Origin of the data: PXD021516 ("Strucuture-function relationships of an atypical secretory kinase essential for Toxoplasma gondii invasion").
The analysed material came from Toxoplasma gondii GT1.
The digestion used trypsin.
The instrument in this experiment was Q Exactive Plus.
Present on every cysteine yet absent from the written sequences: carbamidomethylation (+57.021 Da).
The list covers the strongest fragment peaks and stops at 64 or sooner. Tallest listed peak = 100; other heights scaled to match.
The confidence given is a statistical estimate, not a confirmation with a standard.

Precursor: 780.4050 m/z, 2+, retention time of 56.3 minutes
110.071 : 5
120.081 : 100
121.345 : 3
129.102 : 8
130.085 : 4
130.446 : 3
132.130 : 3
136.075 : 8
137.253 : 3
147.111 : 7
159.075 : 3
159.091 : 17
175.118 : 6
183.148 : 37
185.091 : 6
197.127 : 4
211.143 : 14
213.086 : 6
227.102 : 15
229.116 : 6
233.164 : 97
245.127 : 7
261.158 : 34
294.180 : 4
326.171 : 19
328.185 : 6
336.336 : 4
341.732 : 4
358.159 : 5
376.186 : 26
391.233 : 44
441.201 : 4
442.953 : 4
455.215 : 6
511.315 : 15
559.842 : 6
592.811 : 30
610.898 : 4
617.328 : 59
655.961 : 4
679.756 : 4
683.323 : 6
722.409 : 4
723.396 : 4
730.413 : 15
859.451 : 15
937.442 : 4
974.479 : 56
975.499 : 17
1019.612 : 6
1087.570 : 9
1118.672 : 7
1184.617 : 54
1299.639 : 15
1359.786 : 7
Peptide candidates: {"FLDPIDELPEPFK": 0.99}
Modified residues: none
Molecular formula: C75H110N14O22
Calculated monoisotopic mass: 1558.7919 Da
Mass error: +2.3 ppm
Bonds covered: 10 of 12
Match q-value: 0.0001
Protein's organism: Toxoplasma gondii
Ions assigned: 147.111 -> y1, 294.180 -> y2, 391.233 -> y3, 617.328 -> y5, 730.413 -> y6, 859.451 -> y7, 974.479 -> y8, 1087.570 -> y9, 1184.617 -> y10, 592.811 -> y10++, 1299.639 -> y11, 261.158 -> b2, 376.186 -> b3, 129.102 -> y1-H2O, 130.085 -> y1-NH3, 233.164 -> a2, 183.148 -> int. PI-CO, 185.091 -> int. DP-CO, 211.143 -> int. PI, 213.086 -> int. DP, 227.102 -> int. PE, 229.116 -> int. LD, 245.127 -> int. PF, 326.171 -> int. LDP, 358.159 -> int. IDE, 455.215 -> int. PIDE, 120.081 -> Imm-F